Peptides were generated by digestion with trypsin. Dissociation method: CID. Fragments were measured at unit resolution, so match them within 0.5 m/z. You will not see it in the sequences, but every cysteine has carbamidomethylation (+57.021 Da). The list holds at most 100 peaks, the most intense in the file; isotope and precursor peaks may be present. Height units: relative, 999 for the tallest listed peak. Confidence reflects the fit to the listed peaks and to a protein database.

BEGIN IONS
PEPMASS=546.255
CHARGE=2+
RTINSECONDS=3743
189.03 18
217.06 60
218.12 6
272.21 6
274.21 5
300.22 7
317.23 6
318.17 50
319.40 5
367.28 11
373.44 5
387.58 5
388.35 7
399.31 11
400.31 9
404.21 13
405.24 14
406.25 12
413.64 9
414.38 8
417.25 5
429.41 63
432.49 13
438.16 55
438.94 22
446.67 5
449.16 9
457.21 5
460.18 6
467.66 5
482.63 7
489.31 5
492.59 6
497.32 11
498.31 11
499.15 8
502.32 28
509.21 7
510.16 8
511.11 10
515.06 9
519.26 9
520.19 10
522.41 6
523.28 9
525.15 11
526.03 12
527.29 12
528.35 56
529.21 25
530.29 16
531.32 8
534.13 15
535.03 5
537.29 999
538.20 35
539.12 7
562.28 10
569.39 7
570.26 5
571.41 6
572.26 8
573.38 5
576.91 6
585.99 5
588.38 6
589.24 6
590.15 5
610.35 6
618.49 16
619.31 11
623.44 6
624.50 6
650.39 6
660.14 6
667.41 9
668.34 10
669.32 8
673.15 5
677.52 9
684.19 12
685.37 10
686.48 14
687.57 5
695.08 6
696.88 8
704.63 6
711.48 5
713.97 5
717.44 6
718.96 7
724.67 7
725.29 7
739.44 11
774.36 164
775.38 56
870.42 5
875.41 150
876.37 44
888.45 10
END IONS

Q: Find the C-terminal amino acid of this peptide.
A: That is lysine (K).

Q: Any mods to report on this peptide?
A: No.

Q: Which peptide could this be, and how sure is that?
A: SETPFYYGK [0.99]

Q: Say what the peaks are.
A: 537.29 parent-H2O²⁺, 774.36 y6, 875.41 y7, 429.41 y7-H2O²⁺, 217.06 b2, 775.38 y6 iso1, 438.16 y7²⁺, 318.17 b3, 876.37 y7 iso1

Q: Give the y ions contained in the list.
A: y6 and y7.

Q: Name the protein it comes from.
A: Large ribosomal subunit protein eL33 (A0A8W8IZU0), residues 66 to 74 (other genes whose proteins hold it: 6).